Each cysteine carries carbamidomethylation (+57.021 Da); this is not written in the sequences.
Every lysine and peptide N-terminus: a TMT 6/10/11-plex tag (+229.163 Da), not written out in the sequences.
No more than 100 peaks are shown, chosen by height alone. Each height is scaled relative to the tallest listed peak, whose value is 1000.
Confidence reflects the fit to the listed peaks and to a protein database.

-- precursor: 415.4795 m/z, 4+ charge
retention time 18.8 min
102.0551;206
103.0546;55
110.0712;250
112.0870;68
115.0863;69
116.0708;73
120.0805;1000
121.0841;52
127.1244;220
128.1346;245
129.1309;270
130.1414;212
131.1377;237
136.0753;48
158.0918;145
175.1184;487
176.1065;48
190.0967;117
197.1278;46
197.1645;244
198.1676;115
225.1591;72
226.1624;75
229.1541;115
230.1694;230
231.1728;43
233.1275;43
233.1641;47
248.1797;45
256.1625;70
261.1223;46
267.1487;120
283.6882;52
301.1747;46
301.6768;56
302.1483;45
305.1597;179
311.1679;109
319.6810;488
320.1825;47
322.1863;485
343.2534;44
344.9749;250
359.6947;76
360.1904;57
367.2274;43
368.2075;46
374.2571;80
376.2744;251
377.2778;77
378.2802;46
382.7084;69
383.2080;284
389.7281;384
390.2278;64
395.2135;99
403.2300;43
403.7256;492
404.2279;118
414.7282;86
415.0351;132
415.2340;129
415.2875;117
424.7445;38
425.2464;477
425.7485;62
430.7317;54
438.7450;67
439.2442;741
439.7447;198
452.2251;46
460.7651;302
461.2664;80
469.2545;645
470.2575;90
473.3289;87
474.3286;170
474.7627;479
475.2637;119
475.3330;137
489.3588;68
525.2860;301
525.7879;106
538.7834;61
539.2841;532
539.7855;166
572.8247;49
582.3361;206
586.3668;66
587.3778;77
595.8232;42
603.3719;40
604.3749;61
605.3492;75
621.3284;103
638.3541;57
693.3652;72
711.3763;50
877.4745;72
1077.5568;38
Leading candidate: HRDPAAAELFFR (almost certain, 99%)
Mods: only the fixed ones | Chemical formula: C73[13C]4H116N21[15N]O19 | Monoisotopic mass: 1657.8892 Da | Mass error: -0.2 ppm | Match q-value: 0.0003 | Protein: Nicotinate phosphoribosyltransferase (NAPRT, A0A8V0Y6N9) | Location: 22-33
Assigned peaks: 120.0805 immonium F | 439.2442 b6(2+) | 469.2545 y3 | 539.2841 b8(2+) | 403.7256 b5(2+) | 319.6810 b3(2+) | 175.1184 y1 | 322.1863 y2 | 474.7627 b7(2+) | 129.1309 reporter | 110.0712 immonium H | 128.1346 reporter | 131.1377 reporter | 230.1694 tag ion | 127.1244 reporter | 130.1414 reporter | 102.0551 immonium E | 582.3361 y4 | 439.7447 b6(2+) M+1 | 305.1597 y2-17 | 539.7855 b8(2+) M+1 | 158.0918 y1-17 | 475.2637 b7(2+) M+1 | 404.2279 b5(2+) M+1 | 311.1679 b3-17(2+) | 621.3284 b3-17 | 395.2135 b5-17(2+) | 470.2575 y3 M+1 | 359.6947 b4-17(2+) | 693.3652 y5-18 | 877.4745 b6 | 382.7084 y6-18(2+) | 112.0870 immonium R-17 | 638.3541 b3 | 430.7317 b6-17(2+) | 121.0841 immonium F M+1 | 711.3763 y5 | 320.1825 b3(2+) M+1 | 452.2251 y3-17 | 368.2075 b4(2+) | 231.1728 tag ion M+1 | 367.2274 b1 | 595.8232 b9(2+) | 1077.5568 b8

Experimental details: The sample is from Gallus gallus. The proteins were cleaved with trypsin. Instrument: Q Exactive Plus, HCD.